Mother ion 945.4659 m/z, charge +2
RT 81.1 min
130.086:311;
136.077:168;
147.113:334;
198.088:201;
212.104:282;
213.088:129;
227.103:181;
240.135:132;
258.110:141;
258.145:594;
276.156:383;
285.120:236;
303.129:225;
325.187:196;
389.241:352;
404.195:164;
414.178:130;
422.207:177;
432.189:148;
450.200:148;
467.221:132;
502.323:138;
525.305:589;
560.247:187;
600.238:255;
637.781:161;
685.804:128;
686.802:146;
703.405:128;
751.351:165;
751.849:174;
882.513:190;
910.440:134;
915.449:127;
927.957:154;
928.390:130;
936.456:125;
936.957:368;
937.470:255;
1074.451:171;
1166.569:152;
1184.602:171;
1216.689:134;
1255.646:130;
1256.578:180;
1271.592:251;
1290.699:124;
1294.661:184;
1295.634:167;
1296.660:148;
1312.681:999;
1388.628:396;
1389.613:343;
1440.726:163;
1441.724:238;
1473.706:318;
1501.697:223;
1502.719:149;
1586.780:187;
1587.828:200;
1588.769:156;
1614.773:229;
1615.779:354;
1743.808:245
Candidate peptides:
1. ASGSFQPTEFLSNLLEK with a sodium ion in place of a proton (+21.982 Da); the site is not settled [90%]
Observed mass: 1888.917 Da
Fragment ions: y1-NH3 130.09 | y1 147.11 | b3-H2O 198.09 | y2-H2O 258.15 | y2 276.16 | b4-H2O 285.12 | b4 303.13 | y3 389.24 | a5 422.21 | b5-H2O 432.19 | b5 450.20 | y4 502.32 | b6-H2O 560.25 | y6 703.41 | p-H2O 2+ 936.46 | p-NH3 2+ 936.96 | b10 1074.45 | b12-H2O 1256.58 | y11-H2O 1294.66 | y11-NH3 1295.63 | y11 1312.68 | b13 1388.63 | y12 1440.73 | y12 isotope 1441.72 | a14 1473.71 | b14 1501.70 | a15 1586.78 | y13 1587.83 | b15 1614.77 | b15 isotope 1615.78 | b16 1743.81

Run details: Proteins were digested with trypsin. MS/MS fragmentation: HCD.